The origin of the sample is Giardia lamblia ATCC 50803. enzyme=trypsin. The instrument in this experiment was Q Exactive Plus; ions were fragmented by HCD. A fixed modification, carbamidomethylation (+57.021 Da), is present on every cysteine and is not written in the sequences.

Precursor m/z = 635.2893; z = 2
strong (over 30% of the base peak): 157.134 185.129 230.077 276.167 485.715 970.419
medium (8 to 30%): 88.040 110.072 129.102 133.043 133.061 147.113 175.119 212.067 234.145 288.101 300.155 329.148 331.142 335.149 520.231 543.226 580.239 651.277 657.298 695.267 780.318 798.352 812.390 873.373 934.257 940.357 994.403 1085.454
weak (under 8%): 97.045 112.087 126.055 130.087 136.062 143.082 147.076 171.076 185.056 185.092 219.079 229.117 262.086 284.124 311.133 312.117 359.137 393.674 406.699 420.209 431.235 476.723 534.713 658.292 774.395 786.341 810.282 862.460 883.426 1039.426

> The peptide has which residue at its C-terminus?
R = arginine.

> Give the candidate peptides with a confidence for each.
AIDPSEHEDTR (near certain, 99%)

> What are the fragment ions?
88.040 = imm. D; 110.072 = imm. H; 112.087 = imm. R-NH3; 157.134 = a2; 175.119 = y1; 185.092 = int. PS; 185.129 = b2; 229.117 = int. ID; 276.167 = y2; 300.155 = b3; 329.148 = y5^2+; 393.674 = y6^2+; 485.715 = y8^2+; 520.231 = y4; 534.713 = y9-NH3^2+; 543.226 = y9^2+; 580.239 = int. PSEHE; 657.298 = y5; 695.267 = int. PSEHED; 786.341 = y6; 873.373 = y7; 970.419 = y8; 994.403 = b9; 1085.454 = y9